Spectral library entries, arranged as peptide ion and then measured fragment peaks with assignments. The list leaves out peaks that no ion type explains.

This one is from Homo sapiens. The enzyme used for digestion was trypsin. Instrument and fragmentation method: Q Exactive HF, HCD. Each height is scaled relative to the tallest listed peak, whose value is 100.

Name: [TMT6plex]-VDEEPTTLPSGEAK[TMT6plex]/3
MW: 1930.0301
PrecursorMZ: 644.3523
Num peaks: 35
157.097 11 internal PS-CO
167.081 3 internal PS-H2O
171.113 2 internal PT-CO
181.097 9 internal PT-H2O
185.092 10 internal PS
199.108 3 internal PT
224.103 4 internal PSG-H2O
227.102 3 internal EP
230.170 34 intact tag
242.113 3 internal PSG
301.243 6 a1
329.238 8 b1
371.156 3 internal PSGE
376.275 25 y1
409.234 5 y6(2+)
444.265 24 b2
447.312 30 y2
545.313 8 a3
573.308 30 b3
576.355 6 y3
633.377 25 y4
674.355 23 a4
684.339 4 b4-H2O
702.350 100 b4
702.397 4 y5-H2O
720.408 32 y5
799.403 4 b5
799.450 4 y6-H2O
817.461 46 y6
872.455 3 a6
882.440 12 b6-H2O
900.450 8 b6
973.504 5 a7
983.488 21 b7-H2O
1001.498 7 b7
Probability: 0.99

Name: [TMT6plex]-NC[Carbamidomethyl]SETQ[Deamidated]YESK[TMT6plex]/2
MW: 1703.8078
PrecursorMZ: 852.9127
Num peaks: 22
230.170 100 intact tag
316.218 11 a1
344.213 20 b1
376.276 23 y1
445.297 4 y2-H2O
463.308 23 y2
476.249 11 a2
504.244 14 b2
563.281 5 a3
591.276 8 b3
592.351 12 y3
692.324 10 a4
720.318 21 b4
755.413 15 y4
821.366 9 b5
844.404 5 parent-NH3(2+)
884.457 6 y5
922.414 7 a6
950.408 14 b6
985.505 5 y6
1113.472 4 b7
1242.511 6 b8
Probability: 0.99

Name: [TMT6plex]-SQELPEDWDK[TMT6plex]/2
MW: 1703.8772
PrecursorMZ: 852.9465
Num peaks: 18
230.170 100 intact tag
289.207 5 a1
317.202 11 b1
342.129 7 internal PED
376.275 48 y1
417.265 4 a2
445.260 13 b2
491.303 6 y2
546.309 24 a3
574.303 55 b3
659.393 10 a4
677.382 20 y3
687.388 18 b4
792.409 6 y4
1018.504 20 y6
1028.510 9 b7
1131.590 3 y7
1329.618 4 b9
Probability: 0.99

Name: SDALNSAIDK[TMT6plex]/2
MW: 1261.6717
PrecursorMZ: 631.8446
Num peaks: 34
157.133 14 internal AL-CO
159.076 4 internal SA
174.087 3 internal NS-CO
175.071 13 a2
184.072 3 internal NS-H2O
185.056 3 b2-H2O
185.128 10 internal AL
187.071 3 internal DA
202.082 16 internal NS
203.066 78 b2
228.134 5 internal LN
230.170 53 intact tag
246.108 7 a3
255.108 5 internal NSA-H2O
256.093 9 b3-H2O
273.119 6 internal NSA
274.103 73 b3
297.155 4 internal LNS-H2O
299.171 3 internal ALN
315.166 2 internal LNS
359.192 3 a4
369.177 3 b4-H2O
376.275 100 y1
387.187 3 b4
473.291 2 y2-H2O
474.280 3 y2-NH3
491.302 69 y2
604.386 48 y3
675.423 29 y4
744.444 2 y5-H2O
762.455 26 y5
858.487 3 y6-H2O
859.471 12 y6-NH3
876.498 20 y6
Probability: 0.99